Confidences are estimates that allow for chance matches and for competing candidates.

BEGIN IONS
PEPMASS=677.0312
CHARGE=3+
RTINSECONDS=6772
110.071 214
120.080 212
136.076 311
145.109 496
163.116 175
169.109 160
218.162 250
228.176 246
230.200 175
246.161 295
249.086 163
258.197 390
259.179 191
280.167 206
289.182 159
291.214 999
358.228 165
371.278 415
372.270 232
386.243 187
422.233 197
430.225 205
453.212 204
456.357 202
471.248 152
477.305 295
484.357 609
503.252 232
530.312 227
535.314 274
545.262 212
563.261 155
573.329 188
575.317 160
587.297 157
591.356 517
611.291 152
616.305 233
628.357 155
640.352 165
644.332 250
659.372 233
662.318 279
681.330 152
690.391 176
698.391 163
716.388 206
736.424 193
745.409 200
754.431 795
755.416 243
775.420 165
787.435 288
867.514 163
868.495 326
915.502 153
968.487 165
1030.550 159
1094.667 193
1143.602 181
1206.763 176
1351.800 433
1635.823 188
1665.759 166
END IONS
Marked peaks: y1 at 291.214 | cleaved tag at 145.109 | imm Y at 136.076 | b1 at 246.161 | y4 at 787.435 | a1 at 218.162 | y5++ at 530.312 | imm F at 120.080 | y3 at 640.352
Candidate: [+144.1021]-TFGLYEDK[+144.1021]FYWK[+144.1021]
Conf.: strong
PTMs: an iTRAQ 4-plex tag on the N-terminus, an iTRAQ 4-plex tag on K8 and an iTRAQ 4-plex tag on K12
Formula: C92[13C]9H141N18[15N]3O23
Theoretical neutral mass: 2028.0722 Da
Precursor mass error: -0.2 ppm
Share of listed intensity explained: 20%
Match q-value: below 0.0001

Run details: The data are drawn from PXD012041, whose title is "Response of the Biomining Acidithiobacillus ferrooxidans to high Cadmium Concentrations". Organism: Acidithiobacillus ferrooxidans ATCC 53993. The proteins underwent trypsin digestion. Mass spectrometer: TripleTOF 5600.